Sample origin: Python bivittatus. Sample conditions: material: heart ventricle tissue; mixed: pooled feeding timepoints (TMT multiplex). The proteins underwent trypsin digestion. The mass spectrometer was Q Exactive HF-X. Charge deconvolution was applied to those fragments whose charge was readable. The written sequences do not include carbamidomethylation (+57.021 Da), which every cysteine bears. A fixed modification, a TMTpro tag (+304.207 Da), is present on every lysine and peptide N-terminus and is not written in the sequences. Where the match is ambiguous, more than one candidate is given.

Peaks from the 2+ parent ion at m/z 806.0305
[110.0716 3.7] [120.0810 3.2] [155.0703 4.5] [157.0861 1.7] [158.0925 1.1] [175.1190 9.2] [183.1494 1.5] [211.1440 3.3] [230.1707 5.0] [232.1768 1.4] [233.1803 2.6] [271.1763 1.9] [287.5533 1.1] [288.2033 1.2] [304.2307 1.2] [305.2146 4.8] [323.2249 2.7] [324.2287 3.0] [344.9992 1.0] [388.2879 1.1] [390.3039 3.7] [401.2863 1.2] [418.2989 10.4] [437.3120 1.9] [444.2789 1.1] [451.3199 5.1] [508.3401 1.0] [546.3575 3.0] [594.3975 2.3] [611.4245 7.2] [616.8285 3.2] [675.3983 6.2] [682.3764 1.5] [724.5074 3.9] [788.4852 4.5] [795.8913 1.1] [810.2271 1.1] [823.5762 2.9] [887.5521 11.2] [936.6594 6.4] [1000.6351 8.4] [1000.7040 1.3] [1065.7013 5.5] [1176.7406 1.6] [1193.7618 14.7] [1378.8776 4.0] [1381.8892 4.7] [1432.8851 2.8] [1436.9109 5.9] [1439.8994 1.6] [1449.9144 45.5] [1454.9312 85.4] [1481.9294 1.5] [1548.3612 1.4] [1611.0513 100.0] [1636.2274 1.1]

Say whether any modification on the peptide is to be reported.
No reportable modification.

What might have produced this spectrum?
LQELVIPLLIR (confidence 99%)

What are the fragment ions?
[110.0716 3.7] [?] [120.0810 3.2] [?] [155.0703 4.5] [?] [157.0861 1.7] [?] [158.0925 1.1] [y(1)-17] [175.1190 9.2] [y(1)] [183.1494 1.5] [?] [211.1440 3.3] [?] [230.1707 5.0] [?] [232.1768 1.4] [?] [233.1803 2.6] [?] [271.1763 1.9] [y(2)-17] [287.5533 1.1] [?] [288.2033 1.2] [y(2)] [304.2307 1.2] [?] [305.2146 4.8] [whole tag] [323.2249 2.7] [?] [324.2287 3.0] [int(IPL)] [344.9992 1.0] [?] [388.2879 1.1] [?] [390.3039 3.7] [a(1)] [401.2863 1.2] [y(3)] [418.2989 10.4] [b(1)] [437.3120 1.9] [int(IPLL)] [444.2789 1.1] [?] [451.3199 5.1] [?] [508.3401 1.0] [?] [546.3575 3.0] [b(2)] [594.3975 2.3] [y(5)-17] [611.4245 7.2] [y(5)] [616.8285 3.2] [?] [675.3983 6.2] [b(3)] [682.3764 1.5] [?] [724.5074 3.9] [y(6)] [788.4852 4.5] [b(4)] [795.8913 1.1] [?] [810.2271 1.1] [?] [823.5762 2.9] [y(7)] [887.5521 11.2] [b(5)] [936.6594 6.4] [y(8)] [1000.6351 8.4] [b(6)] [1000.7040 1.3] [?] [1065.7013 5.5] [y(9)] [1176.7406 1.6] [y(10)-17] [1193.7618 14.7] [y(10)] [1378.8776 4.0] [?] [1381.8892 4.7] [?] [1432.8851 2.8] [?] [1436.9109 5.9] [?] [1439.8994 1.6] [?] [1449.9144 45.5] [?] [1454.9312 85.4] [?] [1481.9294 1.5] [?] [1548.3612 1.4] [?] [1611.0513 100.0] [prec] [1636.2274 1.1] [?]

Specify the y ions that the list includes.
y1, y2, y3, y5, y6, y7, y8, y9 and y10.